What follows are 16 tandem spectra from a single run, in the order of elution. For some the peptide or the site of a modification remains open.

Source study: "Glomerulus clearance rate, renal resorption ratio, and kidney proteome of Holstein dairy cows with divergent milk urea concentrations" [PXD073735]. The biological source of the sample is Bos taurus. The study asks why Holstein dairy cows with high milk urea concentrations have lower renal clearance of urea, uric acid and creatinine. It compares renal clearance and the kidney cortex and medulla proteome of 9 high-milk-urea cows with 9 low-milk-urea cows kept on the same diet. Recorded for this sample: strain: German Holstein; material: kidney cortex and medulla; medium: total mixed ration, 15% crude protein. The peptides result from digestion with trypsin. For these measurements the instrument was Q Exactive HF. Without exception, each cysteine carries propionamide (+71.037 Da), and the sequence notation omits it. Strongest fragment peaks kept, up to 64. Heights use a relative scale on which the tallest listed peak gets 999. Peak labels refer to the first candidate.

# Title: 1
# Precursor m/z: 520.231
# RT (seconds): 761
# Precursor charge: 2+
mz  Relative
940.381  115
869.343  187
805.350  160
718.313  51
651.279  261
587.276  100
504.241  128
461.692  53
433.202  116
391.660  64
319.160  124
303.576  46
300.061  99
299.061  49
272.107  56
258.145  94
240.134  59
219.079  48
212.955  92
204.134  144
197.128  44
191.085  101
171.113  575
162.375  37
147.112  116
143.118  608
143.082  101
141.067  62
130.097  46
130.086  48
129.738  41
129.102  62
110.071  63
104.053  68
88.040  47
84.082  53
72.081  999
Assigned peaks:
147.112,y1+
204.134,y2+
319.160,y3+
433.202,y4+
504.241,y5+
651.279,y6+
391.660,y7++
869.343,y8+
940.381,y9+
171.113,b2+
258.145,b3+
129.102,y1-H2O+
130.086,y1-NH3+
587.276,y6-CH4SO+
718.313,y7-CH4SO+
805.350,y8-CH4SO+
461.692,y9-H2O++
240.134,b3-H2O+
143.118,a2+
191.085,internal SM-CO
219.079,internal SM
72.081,immonium V
84.082,immonium K-NH3
104.053,immonium M
What it could be: {"VASMM[+15.9949]ANN[+0.9840]GK": "fairly high, 95%"}

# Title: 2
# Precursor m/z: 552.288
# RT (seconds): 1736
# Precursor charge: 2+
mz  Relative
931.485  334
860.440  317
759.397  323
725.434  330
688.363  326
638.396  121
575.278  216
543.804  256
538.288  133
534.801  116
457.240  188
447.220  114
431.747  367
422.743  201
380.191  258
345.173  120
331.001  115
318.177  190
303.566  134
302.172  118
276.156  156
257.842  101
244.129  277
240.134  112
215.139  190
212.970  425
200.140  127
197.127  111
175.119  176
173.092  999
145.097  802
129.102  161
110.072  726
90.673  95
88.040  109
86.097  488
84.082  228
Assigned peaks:
175.119,y1+
318.177,y2+
447.220,y3+
575.278,y4+
688.363,y5+
759.397,y6+
860.440,y7+
931.485,y8+
173.092,b2+
244.129,b3+
345.173,b4+
457.240,y8-H2O++
145.097,a2+
86.097,immonium L/I
What it could be: {"TAATALQEE[+14.0157]R": "medium, 80%", "TAATALQE[+14.0157]ER": "very low, 10%"}

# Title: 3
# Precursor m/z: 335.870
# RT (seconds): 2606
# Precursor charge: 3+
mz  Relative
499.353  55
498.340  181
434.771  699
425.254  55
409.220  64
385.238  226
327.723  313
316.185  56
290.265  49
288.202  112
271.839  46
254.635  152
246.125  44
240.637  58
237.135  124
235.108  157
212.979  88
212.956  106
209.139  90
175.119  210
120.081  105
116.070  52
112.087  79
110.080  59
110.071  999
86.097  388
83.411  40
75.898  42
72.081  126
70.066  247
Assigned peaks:
175.119,y1+
288.202,y2+
498.340,y4+
327.723,y5++
385.238,y6++
434.771,y7++
237.135,b2+
254.635,b4++
246.125,b4-NH3++
209.139,a2+
70.066,immonium P
72.081,immonium V
86.097,immonium L/I
110.071,immonium H
112.087,immonium R-NH3
What it could be: {"HVDRPILR": "high, 99%"}

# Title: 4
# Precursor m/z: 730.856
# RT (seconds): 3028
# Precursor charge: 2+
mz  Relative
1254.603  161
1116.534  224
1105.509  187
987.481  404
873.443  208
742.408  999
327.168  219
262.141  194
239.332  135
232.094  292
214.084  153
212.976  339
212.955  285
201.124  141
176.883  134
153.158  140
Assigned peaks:
262.141,y2+
742.408,y7+
873.443,y8+
987.481,y9+
1116.534,y10+
232.094,b3+
214.084,b3-H2O+
327.168,b4-H2O+
201.124,internal SL
What it could be: {"SGSLENMPNVGIN[+0.9840]K": "medium, 75%", "SGSLENMPN[+0.9840]VGINK": "very low, 15%"}

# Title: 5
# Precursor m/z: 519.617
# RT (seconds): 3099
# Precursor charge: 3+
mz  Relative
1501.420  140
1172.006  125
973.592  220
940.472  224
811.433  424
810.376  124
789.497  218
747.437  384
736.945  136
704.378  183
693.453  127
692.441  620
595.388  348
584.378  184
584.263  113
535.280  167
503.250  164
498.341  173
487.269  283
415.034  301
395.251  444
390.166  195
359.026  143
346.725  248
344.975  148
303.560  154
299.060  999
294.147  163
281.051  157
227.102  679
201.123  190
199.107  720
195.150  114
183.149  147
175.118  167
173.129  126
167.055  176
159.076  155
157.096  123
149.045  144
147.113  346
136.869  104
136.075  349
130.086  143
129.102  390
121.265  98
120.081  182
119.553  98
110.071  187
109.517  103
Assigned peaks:
175.118,y1+
498.341,y4+
595.388,y5+
692.441,y6+
346.725,y6++
789.497,y7+
395.251,y7++
973.592,y9+
159.076,b2+
584.263,b7+
What it could be: {"ASEGPAAPSPPPPLLR": "fairly high, 90%"}

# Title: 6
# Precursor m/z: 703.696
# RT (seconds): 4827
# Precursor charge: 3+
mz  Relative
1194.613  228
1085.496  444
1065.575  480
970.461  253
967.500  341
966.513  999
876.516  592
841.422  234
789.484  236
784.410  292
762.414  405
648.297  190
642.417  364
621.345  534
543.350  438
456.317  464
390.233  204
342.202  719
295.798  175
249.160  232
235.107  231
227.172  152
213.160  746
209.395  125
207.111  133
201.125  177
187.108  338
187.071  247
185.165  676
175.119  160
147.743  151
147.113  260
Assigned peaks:
147.113,y1+
456.317,y4+
543.350,y5+
642.417,y6+
789.484,y7+
876.516,y8+
621.345,b7+
784.410,b8+
841.422,b9+
1085.496,b11+
What it could be: {"RPGAPAAYGEDFSFVSPLVK isolated at M+1": "high, 99%"}

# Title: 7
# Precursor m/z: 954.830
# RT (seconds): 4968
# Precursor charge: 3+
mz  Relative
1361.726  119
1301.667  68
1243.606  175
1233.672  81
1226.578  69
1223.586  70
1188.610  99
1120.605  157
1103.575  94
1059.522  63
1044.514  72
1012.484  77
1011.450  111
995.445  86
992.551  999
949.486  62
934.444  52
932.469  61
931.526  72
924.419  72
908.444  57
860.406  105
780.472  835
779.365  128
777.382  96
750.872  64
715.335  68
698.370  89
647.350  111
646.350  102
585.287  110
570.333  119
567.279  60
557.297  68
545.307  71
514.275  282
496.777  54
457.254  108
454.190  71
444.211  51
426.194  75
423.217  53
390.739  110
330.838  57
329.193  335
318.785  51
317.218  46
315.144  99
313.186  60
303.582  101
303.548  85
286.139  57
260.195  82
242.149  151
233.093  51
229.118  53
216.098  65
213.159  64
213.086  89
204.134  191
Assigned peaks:
329.193,y3+
457.254,y4+
570.333,y5+
780.472,y7+
390.739,y7++
992.551,y9+
496.777,y9++
1120.605,y10+
585.287,b6+
698.370,b7+
1243.606,b12+
1103.575,y10-NH3+
454.190,b5-H2O+
567.279,b6-H2O+
1226.578,b12-NH3+
213.086,internal PD
213.159,internal VI
242.149,internal LQ
286.139,internal ADV
313.186,internal ALQ
315.144,internal WAG
What it could be: {"EGADVIINCTGVWAGALQPDPLLQPGR isolated at M+1": "fairly high, 90%"}

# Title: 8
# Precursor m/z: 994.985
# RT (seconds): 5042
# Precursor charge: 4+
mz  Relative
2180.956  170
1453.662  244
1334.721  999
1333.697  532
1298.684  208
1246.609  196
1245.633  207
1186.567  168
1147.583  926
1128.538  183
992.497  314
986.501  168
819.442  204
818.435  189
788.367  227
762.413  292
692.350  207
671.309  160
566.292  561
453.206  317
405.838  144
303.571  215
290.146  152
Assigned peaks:
290.146,y2+
1147.583,y19++
453.206,b4+
566.292,b5+
762.413,b7+
What it could be: {"VSEHIPVYQQEENQPDVWTLLNGNKDDFLIYDR isolated at M+2": "low, 40%", "VSEHIPVYQQEENQPDVWTLLN[+0.9840]GNKDDFLIYDR isolated at M+1": "very low, 10%"}

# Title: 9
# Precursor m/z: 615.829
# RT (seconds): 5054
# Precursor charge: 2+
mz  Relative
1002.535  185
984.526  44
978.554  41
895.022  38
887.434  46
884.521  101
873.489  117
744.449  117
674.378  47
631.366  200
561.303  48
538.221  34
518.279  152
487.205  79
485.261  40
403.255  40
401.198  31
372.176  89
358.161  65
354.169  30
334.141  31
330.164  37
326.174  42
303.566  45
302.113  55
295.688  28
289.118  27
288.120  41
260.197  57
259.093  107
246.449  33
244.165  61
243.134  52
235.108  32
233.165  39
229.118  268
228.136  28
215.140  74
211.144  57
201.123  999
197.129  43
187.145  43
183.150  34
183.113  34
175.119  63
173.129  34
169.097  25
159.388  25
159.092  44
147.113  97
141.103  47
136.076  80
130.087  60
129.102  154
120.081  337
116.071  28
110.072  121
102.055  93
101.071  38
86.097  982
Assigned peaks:
147.113,y1+
260.197,y2+
403.255,y3+
518.279,y4+
631.366,y5+
744.449,y6+
873.489,y7+
1002.535,y8+
229.118,b2+
358.161,b3+
487.205,b4+
129.102,y1-H2O+
130.087,y1-NH3+
984.526,y8-H2O+
201.123,a2+
330.164,a3+
215.140,internal IE-CO
243.134,internal IE
259.093,internal EE
372.176,internal IEE
485.261,internal IEEI
86.097,immonium L/I
102.055,immonium E
What it could be: {"DIEEIIDE[+14.0157]LK": "fairly high, 90%"}

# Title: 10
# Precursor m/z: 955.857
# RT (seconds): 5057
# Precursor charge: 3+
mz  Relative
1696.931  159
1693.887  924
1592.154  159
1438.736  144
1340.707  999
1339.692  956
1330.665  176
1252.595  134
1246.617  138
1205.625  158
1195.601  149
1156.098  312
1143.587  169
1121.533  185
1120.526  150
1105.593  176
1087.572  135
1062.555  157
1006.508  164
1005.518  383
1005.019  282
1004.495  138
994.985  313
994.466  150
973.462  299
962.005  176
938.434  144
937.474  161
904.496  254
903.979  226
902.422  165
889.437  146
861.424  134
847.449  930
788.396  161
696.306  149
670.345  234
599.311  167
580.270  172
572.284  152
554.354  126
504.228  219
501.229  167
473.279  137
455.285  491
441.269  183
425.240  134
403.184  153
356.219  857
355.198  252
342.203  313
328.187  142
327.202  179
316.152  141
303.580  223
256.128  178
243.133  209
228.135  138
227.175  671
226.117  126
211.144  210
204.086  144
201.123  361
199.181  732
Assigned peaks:
580.270,y5+
1006.508,y9+
1143.587,y10+
572.284,y10++
1339.692,y12+
670.345,y12++
1693.887,y16+
847.449,y16++
903.979,y17++
1005.019,y19++
227.175,b2+
356.219,b3+
455.285,b4+
554.354,b5+
199.181,a2+
201.123,internal VT
211.144,internal IP
243.133,internal LE
256.128,internal PTG
316.152,internal ISD
328.187,internal EVV
342.203,internal LEV
355.198,internal PTGV
403.184,internal SISD
441.269,internal LEVV
1005.518,y19++ M+1
1340.707,y12+ M+1
What it could be: {"LLEVVTSISDIPTGVPVHLELASMTNK isolated at M+2": "fairly high, 90%"}

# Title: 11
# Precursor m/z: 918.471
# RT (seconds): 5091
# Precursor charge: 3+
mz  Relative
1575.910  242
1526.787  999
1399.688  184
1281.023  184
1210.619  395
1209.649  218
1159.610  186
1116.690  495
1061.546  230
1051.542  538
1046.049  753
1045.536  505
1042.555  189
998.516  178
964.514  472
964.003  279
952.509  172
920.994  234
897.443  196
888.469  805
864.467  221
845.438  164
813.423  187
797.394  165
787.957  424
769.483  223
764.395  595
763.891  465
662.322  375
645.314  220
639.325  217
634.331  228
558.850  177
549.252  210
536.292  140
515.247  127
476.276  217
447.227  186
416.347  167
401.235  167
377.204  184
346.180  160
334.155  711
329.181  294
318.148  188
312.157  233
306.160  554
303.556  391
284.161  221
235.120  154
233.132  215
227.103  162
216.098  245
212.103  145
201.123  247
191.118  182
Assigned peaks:
377.204,y3+
476.276,y4+
888.469,y8+
1526.787,y13+
763.891,y13++
813.423,y14++
964.003,y17++
1045.536,y18++
1209.649,y21++
334.155,b2+
549.252,b4+
662.322,b5+
645.314,b5-NH3+
306.160,a2+
634.331,a5+
329.181,internal TNL
639.325,internal PFEHK
764.395,y13++ M+1
What it could be: {"FWTNLYSLTVPFEHKPSIDVTEK isolated at M+2": "fairly high, 90%"}

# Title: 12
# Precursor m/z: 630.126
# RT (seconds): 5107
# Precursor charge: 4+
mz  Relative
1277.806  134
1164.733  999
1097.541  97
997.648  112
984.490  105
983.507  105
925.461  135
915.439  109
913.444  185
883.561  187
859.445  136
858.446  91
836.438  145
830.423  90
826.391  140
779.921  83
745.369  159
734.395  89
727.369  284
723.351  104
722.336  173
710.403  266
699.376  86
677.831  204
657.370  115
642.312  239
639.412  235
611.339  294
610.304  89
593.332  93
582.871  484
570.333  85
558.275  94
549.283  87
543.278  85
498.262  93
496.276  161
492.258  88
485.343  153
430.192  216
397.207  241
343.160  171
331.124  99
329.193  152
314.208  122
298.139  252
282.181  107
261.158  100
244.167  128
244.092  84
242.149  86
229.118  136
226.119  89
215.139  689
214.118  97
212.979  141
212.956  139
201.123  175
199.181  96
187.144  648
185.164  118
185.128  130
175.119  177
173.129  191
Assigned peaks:
485.343,y4+
883.561,y8+
1164.733,y11+
582.871,y11++
1277.806,y12+
639.412,y12++
215.139,b2+
314.208,b3+
611.339,b6+
710.403,b7+
593.332,b6-H2O+
187.144,a2+
242.149,internal ALG
282.181,internal IPA
298.139,internal PAE
331.124,internal SEN
343.160,internal ENV
397.207,internal VPAE
430.192,internal VSEN
496.276,internal PAEVV
What it could be: {"TLVPAEVVSENVIPALGLVEPIKK isolated at M+2": "fairly high, 90%"}

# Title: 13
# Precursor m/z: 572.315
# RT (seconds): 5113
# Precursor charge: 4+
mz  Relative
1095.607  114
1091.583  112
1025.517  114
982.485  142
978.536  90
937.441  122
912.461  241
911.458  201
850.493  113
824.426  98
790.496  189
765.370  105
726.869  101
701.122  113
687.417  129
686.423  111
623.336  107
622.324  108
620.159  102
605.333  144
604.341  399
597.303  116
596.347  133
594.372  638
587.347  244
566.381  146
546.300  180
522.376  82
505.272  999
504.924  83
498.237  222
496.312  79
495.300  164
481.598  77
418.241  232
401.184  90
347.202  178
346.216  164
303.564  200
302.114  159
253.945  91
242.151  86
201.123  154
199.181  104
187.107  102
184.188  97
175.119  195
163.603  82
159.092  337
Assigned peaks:
175.119,y1+
347.202,y3+
418.241,y4+
505.272,y5+
604.341,y6+
824.426,y8+
911.458,y9+
982.485,y10+
495.300,b5+
594.372,b6+
346.216,b7++
790.496,b8+
546.300,b10++
566.381,a6+
187.107,internal VS
302.114,internal WD
401.184,internal VWD
498.237,internal PVWD
597.303,internal PVWDV
159.092,immonium W
912.461,y9+ M+1
What it could be: {"LRGPAVPVWDVLASGYVSAATR isolated at M+1": "high, 99%"}

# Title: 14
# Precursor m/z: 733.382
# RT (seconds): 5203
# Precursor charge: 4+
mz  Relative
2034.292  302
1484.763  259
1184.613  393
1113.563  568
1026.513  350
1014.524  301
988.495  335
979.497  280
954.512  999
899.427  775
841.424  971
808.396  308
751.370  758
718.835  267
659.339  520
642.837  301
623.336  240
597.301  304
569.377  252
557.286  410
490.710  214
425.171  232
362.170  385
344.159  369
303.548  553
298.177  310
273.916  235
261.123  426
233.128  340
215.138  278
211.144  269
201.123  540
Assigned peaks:
597.301,y5+
899.427,y8+
1113.563,y10+
557.286,y10++
1184.613,y11+
751.370,y14++
988.495,y18++
659.339,y18+++
298.177,b3+
841.424,b8+
954.512,b9+
979.497,y18-H2O++
201.123,internal SL
211.144,internal LP
215.138,internal TI
233.128,internal PY-CO
261.123,internal PY
344.159,internal PYT-H2O
362.170,internal PYT
What it could be: {"TPVVSLEDLPYTISMVATISSQHGIDR isolated at M+1": "fairly high, 90%"}

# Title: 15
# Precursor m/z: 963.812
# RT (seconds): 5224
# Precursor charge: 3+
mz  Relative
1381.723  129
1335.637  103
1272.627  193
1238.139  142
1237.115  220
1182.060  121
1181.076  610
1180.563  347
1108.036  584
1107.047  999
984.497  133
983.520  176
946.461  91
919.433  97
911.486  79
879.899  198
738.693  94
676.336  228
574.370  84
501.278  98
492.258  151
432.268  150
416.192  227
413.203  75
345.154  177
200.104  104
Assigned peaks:
432.268,y3+
1180.563,y19++
1237.115,y20++
1272.627,y21++
345.154,b3+
416.192,b4+
676.336,b6+
1107.047,b19++
984.497,b17-NH3++
What it could be: {"TGWALFPVLEHELESQFIDEDTRR isolated at M+1": "fairly high, 90%"}

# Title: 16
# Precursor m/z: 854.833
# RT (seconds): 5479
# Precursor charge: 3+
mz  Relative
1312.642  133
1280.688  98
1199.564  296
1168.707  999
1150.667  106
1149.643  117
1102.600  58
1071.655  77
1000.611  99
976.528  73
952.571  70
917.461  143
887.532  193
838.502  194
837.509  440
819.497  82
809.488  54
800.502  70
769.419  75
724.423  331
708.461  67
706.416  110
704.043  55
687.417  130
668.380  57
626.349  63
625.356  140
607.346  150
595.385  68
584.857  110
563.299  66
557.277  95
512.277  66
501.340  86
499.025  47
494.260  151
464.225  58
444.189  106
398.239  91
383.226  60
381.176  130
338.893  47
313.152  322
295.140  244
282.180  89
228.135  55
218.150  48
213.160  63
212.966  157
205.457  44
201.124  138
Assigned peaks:
218.150,y2+
501.340,y5+
687.417,y6+
800.502,y7+
887.532,y8+
1000.611,y9+
1071.655,y10+
1168.707,y11+
584.857,y11++
512.277,b5+
625.356,b6+
724.423,b7+
837.509,b8+
1149.643,b11+
1280.688,b12+
201.124,y2-NH3+
381.176,b4-H2O+
494.260,b5-H2O+
607.346,b6-H2O+
706.416,b7-H2O+
819.497,b8-H2O+
213.160,internal LV
282.180,internal LPA
295.140,internal PSQ-H2O
313.152,internal PSQ
383.226,internal PTAL
444.189,internal PSQM
557.277,internal PSQML
595.385,internal PTALLV
668.380,internal PALSLW
What it could be: {"EPTALLVLPSQMLPALSLWLGLAK isolated at M+1": "high, 99%"}